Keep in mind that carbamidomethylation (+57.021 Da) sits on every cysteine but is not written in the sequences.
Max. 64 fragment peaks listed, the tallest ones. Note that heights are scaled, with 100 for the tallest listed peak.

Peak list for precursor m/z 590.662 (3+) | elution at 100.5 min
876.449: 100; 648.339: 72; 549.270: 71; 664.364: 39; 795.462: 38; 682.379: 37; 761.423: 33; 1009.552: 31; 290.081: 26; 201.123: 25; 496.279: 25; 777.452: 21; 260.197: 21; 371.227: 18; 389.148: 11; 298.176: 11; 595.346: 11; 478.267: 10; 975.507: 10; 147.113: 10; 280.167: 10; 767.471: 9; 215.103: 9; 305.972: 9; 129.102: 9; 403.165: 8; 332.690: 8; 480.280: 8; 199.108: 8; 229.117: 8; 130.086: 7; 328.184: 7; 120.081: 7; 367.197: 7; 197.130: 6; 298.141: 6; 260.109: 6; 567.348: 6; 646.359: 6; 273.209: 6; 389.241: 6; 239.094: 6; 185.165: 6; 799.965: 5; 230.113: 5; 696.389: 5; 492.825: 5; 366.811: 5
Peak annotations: 147.113: y1+; 260.197: y2+; 389.241: y3+; 549.270: y4+; 648.339: y5+; 761.423: y6+; 876.449: y7+; 197.130: b2+; 298.176: b3+; 496.279: b5+; 595.346: b6+; 682.379: b7+; 795.462: b8+; 1009.552: b10+; 129.102: y1-H2O+; 130.086: y1-NH3+; 371.227: y3-H2O+; 280.167: b3-H2O+; 478.267: b5-H2O+; 664.364: b7-H2O+; 777.452: b8-H2O+; 567.348: a6+; 767.471: a8+; 199.108: int PT; 201.123: int TV; 215.103: int VD; 229.117: int DL; 290.081: int CE; 328.184: int LVD; 389.148: int VCE; 403.165: int CEL
Candidates, best first:
  VPTPTVSLVDLVCELK | fairly high, 95%
  PVTPTVSLVDLVCELK | very low, 5%
These differ by one swap of neighbours.
Modified residues: only the fixed ones
Monoisotopic mass: 1768.9645 Da
Intensity explained: 87%
Protein: Glyceraldehyde-3-phosphate dehydrogenase (gapB, Q186X6)
Location: 237-252
Protein's organism: Clostridioides difficile
Neutral mass: 1768.964 Da
Order not fixed by the main ion series: V1-P2, P4-T5

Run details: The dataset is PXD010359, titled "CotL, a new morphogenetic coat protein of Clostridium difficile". Species sampled: Clostridioides difficile 630. Proteolysis: trypsin. Precursors were fragmented using HCD; instrument: Q Exactive HF.